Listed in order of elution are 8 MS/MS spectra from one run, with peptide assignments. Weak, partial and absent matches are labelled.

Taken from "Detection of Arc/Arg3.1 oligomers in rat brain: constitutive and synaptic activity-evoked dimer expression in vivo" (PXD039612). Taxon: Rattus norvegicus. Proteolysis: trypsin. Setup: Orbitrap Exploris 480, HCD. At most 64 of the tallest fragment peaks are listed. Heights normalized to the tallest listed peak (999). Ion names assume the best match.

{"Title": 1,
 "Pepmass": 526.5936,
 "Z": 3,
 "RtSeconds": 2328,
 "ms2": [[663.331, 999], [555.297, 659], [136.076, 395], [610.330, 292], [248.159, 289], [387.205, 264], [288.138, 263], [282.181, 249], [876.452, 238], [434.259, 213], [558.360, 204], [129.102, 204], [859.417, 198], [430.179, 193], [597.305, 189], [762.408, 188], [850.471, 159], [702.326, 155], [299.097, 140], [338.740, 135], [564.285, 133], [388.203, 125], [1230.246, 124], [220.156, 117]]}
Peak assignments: 248.159 y2 +TK; 434.259 y4 +SV; 663.331 y6 +ND; 762.408 y7 +V; 876.452 y8 +N; 288.138 b2 +LC(+71.04); 387.205 b3 +V; 555.297 b5 +PA; 702.326 b6 +M(+15.99); 129.102 y1-H2O; 859.417 y8-NH3
Peptide call: LC(+71.04)VPAM(+15.99)NVNDSVTK
Confidence in the match: medium
Precursor neutral mass: 1576.759 Da

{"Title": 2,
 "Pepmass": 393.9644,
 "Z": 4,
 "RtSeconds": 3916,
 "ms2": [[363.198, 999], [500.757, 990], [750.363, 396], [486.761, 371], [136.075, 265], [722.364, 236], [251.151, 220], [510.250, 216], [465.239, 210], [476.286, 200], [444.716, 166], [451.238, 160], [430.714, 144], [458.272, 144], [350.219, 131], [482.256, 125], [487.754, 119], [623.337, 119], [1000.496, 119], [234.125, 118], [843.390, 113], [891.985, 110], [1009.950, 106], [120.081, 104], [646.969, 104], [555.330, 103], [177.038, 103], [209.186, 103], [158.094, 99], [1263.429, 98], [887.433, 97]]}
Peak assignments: 363.198 y3 +TSR; 476.286 y4 +L; 251.151 b2 +LH; 350.219 b3 +V; 465.239 b8^2; 1000.496 b9 +A; 500.757 b9^2; 158.094 y1-NH3; 458.272 y4-H2O; 555.330 y5-H2O; 120.081 F immonium
Peptide call: LHVFMPGFAPLTSR
Confidence in the match: low
Precursor neutral mass: 1571.828 Da

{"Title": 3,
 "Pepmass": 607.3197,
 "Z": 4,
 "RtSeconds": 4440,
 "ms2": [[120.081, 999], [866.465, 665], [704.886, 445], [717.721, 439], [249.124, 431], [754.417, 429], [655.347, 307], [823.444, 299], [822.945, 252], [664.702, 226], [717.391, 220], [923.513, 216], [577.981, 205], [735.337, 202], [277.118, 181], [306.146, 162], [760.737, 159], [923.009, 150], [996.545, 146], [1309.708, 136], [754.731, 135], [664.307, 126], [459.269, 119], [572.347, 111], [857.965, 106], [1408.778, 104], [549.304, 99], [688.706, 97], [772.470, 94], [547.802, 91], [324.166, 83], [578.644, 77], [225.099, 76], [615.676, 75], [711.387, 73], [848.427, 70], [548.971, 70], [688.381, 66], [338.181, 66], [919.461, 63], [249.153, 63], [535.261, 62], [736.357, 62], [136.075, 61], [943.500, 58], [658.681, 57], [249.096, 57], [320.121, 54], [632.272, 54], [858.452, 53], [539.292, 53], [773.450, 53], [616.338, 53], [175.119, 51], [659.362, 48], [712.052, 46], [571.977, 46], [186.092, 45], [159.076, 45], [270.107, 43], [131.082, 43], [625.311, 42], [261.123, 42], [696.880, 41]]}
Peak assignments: 175.119 y1 +R; 459.269 y4 +GNI; 572.347 y5 +L; 772.470 y7 +SL; 547.802 y9^2 +H(+57.02)Q; 1309.708 y11 +SQ; 655.347 y11^2; 1408.778 y12 +V; 704.886 y12^2; 754.417 y13^2 +V; 822.945 y14^2 +H; 548.971 y14^3; 866.465 y15^2 +S; 577.981 y15^3; 923.009 y16^2 +L; 615.676 y16^3; 996.545 y17^2 +F; 664.702 y17^3; 688.381 y18^3 +A; 717.391 y19^3 +S; 277.118 b2 +FE; 539.292 y9-NH3^2; 857.965 y15-NH3^2; 919.461 b16-NH3^2; 249.124 a2; 131.082 int SA-CO; 159.076 int SA; 225.099 int SH; 306.146 int SAF; 324.166 int SHV; 338.181 int LSH; 120.081 F immonium; 549.304 y14^3+i; 717.721 y19^3+i; 823.444 y14^2+i; 923.513 y16^2+i
Peptide call: FESAFLSHVVSQH(+57.02)QSLLGNIR
Confidence in the match: medium
Precursor neutral mass: 2425.250 Da

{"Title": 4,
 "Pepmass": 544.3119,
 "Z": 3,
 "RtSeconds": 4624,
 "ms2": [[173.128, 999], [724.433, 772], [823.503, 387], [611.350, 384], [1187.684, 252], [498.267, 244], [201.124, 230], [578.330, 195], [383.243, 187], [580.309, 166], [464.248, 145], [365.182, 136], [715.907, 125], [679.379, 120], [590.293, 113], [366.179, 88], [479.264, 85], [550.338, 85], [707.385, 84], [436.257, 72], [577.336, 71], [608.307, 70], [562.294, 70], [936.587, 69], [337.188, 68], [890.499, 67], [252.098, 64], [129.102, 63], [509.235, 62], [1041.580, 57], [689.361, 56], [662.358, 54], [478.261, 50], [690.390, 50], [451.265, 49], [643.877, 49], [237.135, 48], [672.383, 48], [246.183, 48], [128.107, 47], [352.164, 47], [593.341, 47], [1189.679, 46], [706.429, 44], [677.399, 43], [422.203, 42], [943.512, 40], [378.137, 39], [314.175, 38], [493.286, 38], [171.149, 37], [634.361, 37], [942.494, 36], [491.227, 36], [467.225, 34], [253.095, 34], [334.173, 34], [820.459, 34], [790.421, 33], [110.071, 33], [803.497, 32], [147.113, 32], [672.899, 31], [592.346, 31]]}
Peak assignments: 147.113 y1 +K; 246.183 y2 +V; 383.243 y3 +H; 498.267 y4 +D; 611.350 y5 +L; 724.433 y6 +I; 823.503 y7 +V; 936.587 y8 +L; 1187.684 y11 +N(-17.03)GP; 643.877 y12^2 +V; 672.383 y13^2 +G; 715.907 y14^2 +S; 201.124 b2 +TV; 129.102 y1-H2O; 593.341 y5-H2O; 706.429 y6-H2O; 707.385 y14-NH3^2; 790.421 b9-H2O; 173.128 a2; 237.135 int HV; 252.098 int N(-17.03)GP; 253.095 int DH; 352.164 int DHV; 365.182 int N(-17.03)GPL; 366.179 int LDH; 479.264 int ILDH; 110.071 H immonium
Peptide call: TVSGVN(-17.03)GPLVILDHVK
Confidence in the match: medium
Precursor neutral mass: 1629.914 Da

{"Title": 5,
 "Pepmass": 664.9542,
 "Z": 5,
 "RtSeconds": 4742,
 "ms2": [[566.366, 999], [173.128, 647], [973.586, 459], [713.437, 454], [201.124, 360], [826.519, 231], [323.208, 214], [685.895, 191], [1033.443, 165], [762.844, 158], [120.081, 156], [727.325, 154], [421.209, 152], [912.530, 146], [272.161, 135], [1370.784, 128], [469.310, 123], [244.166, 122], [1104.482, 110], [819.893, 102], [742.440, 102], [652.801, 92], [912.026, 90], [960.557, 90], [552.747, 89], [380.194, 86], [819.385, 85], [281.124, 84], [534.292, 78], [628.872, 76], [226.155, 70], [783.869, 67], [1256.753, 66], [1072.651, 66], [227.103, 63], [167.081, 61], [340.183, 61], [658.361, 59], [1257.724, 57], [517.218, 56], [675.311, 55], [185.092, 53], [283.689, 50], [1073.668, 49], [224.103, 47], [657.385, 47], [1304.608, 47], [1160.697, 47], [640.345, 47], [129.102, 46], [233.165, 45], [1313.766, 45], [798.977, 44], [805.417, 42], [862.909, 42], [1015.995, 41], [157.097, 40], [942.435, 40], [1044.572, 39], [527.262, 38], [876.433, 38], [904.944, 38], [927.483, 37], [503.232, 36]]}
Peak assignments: 244.166 y2 +PK; 469.310 y4 +PK; 566.366 y5 +P; 283.689 y5^2; 713.437 y6 +F; 826.519 y7 +I; 973.586 y8 +F; 1072.651 y9 +V; 1256.753 y11 +PS; 628.872 y11^2; 1313.766 y12 +G; 657.385 y12^2; 1370.784 y13 +G; 685.895 y13^2; 742.440 y14^2 +L; 798.977 y15^2 +L; 912.026 y17^2 +PE; 960.557 y18^2 +P; 201.124 b2 +TV; 272.161 b3 +A; 1304.608 b12; 652.801 b12^2; 862.909 b16^2; 129.102 y1-H2O; 226.155 y2-H2O; 173.128 a2; 157.097 int PS-CO; 167.081 int PS-H2O; 185.092 int PS; 227.103 int PE; 323.208 int PPK; 421.209 int PPPE; 534.292 int PPPEL; 675.311 int PSTC(+57.02)SK(+14.02); 120.081 F immonium; 912.530 y17^2+i
Peptide call: TVAPSTC(+57.02)SK(+14.02)PTC(+57.02)PPPELLGGPSVFIFPPKPK
Confidence in the match: medium
Precursor neutral mass: 3319.735 Da

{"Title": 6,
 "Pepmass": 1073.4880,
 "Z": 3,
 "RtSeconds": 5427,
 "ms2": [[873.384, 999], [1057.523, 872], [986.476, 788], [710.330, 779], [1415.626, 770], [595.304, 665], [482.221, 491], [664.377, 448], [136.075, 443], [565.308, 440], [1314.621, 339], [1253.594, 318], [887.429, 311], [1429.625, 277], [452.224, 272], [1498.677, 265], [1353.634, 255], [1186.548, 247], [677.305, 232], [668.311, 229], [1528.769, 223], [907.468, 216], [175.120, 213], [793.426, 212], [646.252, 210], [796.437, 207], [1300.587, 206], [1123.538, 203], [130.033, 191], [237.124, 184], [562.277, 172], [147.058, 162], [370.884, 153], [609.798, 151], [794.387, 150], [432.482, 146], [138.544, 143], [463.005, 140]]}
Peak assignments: 175.120 y1 +R; 482.221 y3 +C(+57.02)F; 595.304 y4 +I; 710.330 y5 +D; 873.384 y6 +Y; 986.476 y7 +L; 1057.523 y8 +A; 1186.548 y9 +E; 1300.587 y10 +N; 1415.626 y11 +D; 136.075 Y immonium
Peptide call: SIHQLVENTDETYC(+57.02)IDNEALYDIC(+57.02)FR
Confidence in the match: fairly high
Formula: C138H208N36O49S2; Error: +2.8 ppm; Species: Rattus norvegicus; Precursor neutral mass: 3217.442 Da

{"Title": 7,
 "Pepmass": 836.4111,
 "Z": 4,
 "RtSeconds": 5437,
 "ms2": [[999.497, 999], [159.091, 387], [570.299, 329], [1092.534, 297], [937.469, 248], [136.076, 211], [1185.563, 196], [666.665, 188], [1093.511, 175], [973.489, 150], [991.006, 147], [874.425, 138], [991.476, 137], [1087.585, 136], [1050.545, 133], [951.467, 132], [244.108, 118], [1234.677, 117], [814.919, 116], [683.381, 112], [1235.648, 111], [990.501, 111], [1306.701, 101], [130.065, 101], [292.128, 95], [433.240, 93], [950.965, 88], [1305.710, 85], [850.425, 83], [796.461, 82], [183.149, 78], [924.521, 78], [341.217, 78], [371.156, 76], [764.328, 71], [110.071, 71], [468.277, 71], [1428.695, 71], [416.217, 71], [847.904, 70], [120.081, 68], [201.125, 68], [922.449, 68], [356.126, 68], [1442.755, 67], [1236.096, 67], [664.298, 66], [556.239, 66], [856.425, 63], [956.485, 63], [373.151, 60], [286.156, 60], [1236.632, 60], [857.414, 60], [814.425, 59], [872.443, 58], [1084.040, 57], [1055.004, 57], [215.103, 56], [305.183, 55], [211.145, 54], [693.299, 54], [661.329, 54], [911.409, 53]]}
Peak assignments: 305.183 y3 +GTK; 433.240 y4 +Q; 570.299 y5 +H; 683.381 y6 +I; 796.461 y7 +L; 924.521 y8 +Q; 1087.585 y9 +Y; 1234.677 y10 +F; 1305.710 y11 +A; 1442.755 y12 +H; 814.425 y14^2 +GQ; 922.449 y16^2 +TN(+0.98); 950.965 y17^2 +G; 999.497 y18^2 +P; 666.665 y18^3; 1092.534 y20^2 +GE; 1185.563 y21^2 +W; 215.103 b2 +VD; 664.298 b6; 874.425 b8 +PI; 973.489 b9 +V; 1055.004 b20^2; 416.217 y4-NH3; 990.501 y18-H2O^2; 856.425 b8-H2O; 857.414 b8-NH3; 956.485 b9-NH3; 183.149 int PI-CO; 211.145 int PI; 244.108 int WG; 286.156 int VW; 292.128 int YQ; 371.156 int PGTN(+0.98); 373.151 int WGE; 556.239 int PGTN(+0.98)GQ; 110.071 H immonium; 120.081 F immonium; 136.076 Y immonium; 159.091 W immonium; 951.467 y17^2+i; 991.006 y18-H2O^2+i
Peptide call: VDYQTGPIVWGEPGTN(+0.98)GQHAFYQLIHQGTK
Confidence in the match: high
Formula: C152H220N40O46; Error: +1.4 ppm; Species: Rattus norvegicus; Precursor neutral mass: 3341.615 Da

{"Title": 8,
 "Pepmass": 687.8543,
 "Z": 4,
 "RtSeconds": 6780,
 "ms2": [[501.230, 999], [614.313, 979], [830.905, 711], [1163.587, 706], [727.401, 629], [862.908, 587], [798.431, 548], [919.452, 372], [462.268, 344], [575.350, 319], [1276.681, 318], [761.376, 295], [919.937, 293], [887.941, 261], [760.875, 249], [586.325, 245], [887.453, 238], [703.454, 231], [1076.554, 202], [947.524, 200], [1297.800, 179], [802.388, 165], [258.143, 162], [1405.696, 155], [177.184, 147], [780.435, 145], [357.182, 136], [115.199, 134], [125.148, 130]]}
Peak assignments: 462.268 y4; 575.350 y5 +L; 703.454 y6 +K; 947.524 y8 +ED; 1076.554 y9 +E; 1163.587 y10 +S; 1276.681 y11 +L; 1405.696 y12 +E; 760.875 y13^2 +D; 862.908 y15^2 +GM(+15.99); 919.452 y16^2 +L; 258.143 b2 +(+57.02)-SL; 501.230 b4 +QD; 614.313 b5 +I; 727.401 b6 +I; 798.431 b7 +A; 830.905 y15-CH4SO^2; 887.453 y16-CH4SO^2; 780.435 b7-H2O; 761.376 y13^2+i
Peptide call: (+57.02)-SLQDIIAILGM(+15.99)DELSEEDKLTVSR
Confidence in the match: medium
Precursor neutral mass: 2747.388 Da